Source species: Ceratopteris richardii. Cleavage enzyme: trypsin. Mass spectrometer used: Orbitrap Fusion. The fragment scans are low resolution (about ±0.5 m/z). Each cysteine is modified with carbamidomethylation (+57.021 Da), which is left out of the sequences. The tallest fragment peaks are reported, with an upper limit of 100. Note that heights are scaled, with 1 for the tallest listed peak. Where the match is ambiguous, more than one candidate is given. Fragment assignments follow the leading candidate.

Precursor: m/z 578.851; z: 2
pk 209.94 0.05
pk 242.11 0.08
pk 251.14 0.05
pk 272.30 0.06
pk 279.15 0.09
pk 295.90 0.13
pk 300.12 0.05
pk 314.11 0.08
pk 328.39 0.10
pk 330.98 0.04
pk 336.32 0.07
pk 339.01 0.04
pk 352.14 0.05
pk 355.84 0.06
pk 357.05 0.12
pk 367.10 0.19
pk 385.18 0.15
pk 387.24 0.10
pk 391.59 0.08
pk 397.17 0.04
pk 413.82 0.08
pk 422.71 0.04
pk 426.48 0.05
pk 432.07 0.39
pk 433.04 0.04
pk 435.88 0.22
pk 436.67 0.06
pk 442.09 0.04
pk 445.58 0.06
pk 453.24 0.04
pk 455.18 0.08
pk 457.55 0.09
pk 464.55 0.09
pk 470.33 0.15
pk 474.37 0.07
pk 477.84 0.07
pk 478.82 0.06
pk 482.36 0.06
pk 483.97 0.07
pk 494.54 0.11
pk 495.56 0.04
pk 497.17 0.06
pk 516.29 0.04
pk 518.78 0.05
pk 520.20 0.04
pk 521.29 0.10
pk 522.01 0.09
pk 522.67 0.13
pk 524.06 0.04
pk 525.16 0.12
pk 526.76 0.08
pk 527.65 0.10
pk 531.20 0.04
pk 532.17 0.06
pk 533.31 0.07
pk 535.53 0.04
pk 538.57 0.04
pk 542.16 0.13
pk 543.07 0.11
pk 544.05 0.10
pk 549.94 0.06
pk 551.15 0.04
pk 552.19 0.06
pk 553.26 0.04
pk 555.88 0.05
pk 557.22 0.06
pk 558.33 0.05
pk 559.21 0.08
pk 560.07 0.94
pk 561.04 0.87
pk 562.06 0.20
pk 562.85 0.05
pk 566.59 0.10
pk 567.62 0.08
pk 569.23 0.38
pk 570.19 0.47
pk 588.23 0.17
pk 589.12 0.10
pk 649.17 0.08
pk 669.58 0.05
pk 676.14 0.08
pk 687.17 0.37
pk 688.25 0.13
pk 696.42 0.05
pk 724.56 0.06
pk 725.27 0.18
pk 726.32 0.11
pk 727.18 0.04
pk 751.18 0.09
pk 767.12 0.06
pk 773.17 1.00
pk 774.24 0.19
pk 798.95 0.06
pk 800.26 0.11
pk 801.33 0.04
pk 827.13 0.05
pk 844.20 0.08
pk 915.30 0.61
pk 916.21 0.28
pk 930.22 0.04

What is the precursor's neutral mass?
Neutral mass: 1155.687 Da; formula: (m/z − 1.00728) × 2.

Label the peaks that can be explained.
432.07 y4, 531.20 y5 +V, 588.23 y6 +G, 687.17 y7 +V, 800.26 y8 +I, 915.30 y9 +D, 242.11 b2 +LK, 357.05 b3 +D, 569.23 b5 +IV, 725.27 b7 +GV, 339.01 b3-H2O, 552.19 b5-NH3, 433.04 y4 13C, 688.25 y7 13C, 726.32 b7 13C, 801.33 y8 13C, 916.21 y9 13C

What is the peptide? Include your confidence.
#1 LKDIVGVPTSK | confident, 99%